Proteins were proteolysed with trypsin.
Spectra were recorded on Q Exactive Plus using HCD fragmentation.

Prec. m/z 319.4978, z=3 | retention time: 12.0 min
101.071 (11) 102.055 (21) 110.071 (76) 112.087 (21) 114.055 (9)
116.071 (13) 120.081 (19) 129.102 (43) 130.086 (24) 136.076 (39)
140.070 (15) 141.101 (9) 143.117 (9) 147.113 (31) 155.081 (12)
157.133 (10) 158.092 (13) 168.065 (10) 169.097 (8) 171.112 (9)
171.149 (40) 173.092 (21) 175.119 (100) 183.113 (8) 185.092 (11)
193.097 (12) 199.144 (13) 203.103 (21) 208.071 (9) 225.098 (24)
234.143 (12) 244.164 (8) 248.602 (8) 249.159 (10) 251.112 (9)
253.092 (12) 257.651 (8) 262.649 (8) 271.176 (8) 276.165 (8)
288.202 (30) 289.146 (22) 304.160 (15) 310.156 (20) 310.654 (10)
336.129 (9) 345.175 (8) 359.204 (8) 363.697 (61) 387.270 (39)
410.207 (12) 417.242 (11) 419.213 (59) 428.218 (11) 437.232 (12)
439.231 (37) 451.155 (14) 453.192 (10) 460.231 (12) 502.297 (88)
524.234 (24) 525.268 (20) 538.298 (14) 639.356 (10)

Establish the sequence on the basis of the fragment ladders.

From precursor m/z 319.4978 and charge 3+, the neutral mass comes to 955.472 Da.

y series | from C-terminus | start H2O + H+ (19.018):
y1 175.119: +156.101 = R
y2 288.202: +113.083 = L/I
y3 387.270: +99.068 = V
y4 502.297: +115.027 = D
y5 639.356: +137.059 = H
Remaining mass between the last y ion and MH+: 317.12 = a mass that would fit M + W

Together the steps give {317.12}HDVLR, with each open stretch written as its mass. Leu and Ile weigh the same, so both are written L.

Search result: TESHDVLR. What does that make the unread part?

317.12 Da is TES, whose residues add up to 317.122.
Its calculated mass is 955.472 Da, and the precursor gives 955.472.

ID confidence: 99%
Peaks accounted for: {"175.119": "y(1)", "502.297": "y(4)", "110.071": "imm(H)", "363.697": "y(6)++", "419.213": "y(7)-H2O++", "387.270": "y(3)", "288.202": "y(2)", "102.055": "imm(E)", "112.087": "imm(R-NH3)", "203.103": "a(2)", "158.092": "y(1)-NH3", "428.218": "y(7)++", "639.356": "y(5)", "271.176": "y(2)-NH3"}